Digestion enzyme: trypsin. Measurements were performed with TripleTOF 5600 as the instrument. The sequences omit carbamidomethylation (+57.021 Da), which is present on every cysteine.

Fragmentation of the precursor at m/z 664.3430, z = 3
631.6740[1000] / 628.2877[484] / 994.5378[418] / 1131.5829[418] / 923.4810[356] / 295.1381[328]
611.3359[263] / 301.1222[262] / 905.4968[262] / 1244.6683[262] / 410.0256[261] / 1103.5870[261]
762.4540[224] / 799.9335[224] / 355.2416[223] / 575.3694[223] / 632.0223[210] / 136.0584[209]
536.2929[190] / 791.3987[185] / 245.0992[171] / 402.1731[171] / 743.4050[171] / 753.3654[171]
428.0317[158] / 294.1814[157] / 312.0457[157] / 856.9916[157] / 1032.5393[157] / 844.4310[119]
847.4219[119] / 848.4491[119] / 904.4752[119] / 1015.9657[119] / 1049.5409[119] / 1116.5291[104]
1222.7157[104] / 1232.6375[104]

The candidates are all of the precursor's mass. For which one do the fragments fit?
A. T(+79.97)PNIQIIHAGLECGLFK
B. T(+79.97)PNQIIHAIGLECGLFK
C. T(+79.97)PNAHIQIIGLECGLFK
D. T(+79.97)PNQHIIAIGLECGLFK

The answer is A.

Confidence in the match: 0.90
Peaks accounted for:
631.6740,p-98^3
1131.5829,y10
923.4810,y8
295.1381,b3-98
905.4968,y16^2
1244.6683,y11
762.4540,b7-98
799.9335,y14^2
536.2929,b5-98
743.4050,y13^2
753.3654,y6
294.1814,y2
848.4491,y7-18